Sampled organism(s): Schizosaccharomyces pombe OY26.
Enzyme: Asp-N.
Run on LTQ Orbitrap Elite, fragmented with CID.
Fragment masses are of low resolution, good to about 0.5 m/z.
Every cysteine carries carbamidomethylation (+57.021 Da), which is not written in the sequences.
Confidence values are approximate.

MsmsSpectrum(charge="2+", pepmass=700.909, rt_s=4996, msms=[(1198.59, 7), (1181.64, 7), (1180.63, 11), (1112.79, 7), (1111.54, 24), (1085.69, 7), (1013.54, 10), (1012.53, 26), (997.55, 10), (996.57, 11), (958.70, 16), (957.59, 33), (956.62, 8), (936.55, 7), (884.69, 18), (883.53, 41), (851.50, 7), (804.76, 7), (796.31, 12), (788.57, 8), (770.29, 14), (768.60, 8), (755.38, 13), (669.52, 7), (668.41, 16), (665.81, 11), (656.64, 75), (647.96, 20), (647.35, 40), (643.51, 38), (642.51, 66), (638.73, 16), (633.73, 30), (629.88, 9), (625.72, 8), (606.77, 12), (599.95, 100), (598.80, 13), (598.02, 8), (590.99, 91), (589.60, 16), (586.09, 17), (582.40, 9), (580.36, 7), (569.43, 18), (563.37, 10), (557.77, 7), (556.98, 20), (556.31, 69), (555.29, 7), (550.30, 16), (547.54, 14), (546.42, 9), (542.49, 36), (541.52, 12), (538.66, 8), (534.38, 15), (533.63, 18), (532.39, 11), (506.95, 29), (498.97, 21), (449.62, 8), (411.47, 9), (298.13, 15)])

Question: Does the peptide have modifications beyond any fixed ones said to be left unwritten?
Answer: No modification to report.

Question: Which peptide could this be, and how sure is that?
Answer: DSLKGRILEVSLA [99%]

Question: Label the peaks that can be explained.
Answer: [(298.13, "b3-H2O"), (506.95, "b9^2+"), (556.31, "b10^2+"), (590.99, "y11-H2O^2+ or b11-H2O^2+"), (599.95, "y11^2+ or b11^2+"), (656.64, "b12^2+"), (770.29, "b7"), (883.53, "b8"), (884.69, "b8 isotope"), (957.59, "y9"), (958.70, "y9 isotope"), (1012.53, "b9"), (1013.54, "b9 isotope"), (1085.69, "y10"), (1111.54, "b10"), (1180.63, "b11-H2O or y11-H2O")]

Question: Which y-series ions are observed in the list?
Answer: y9 and y10.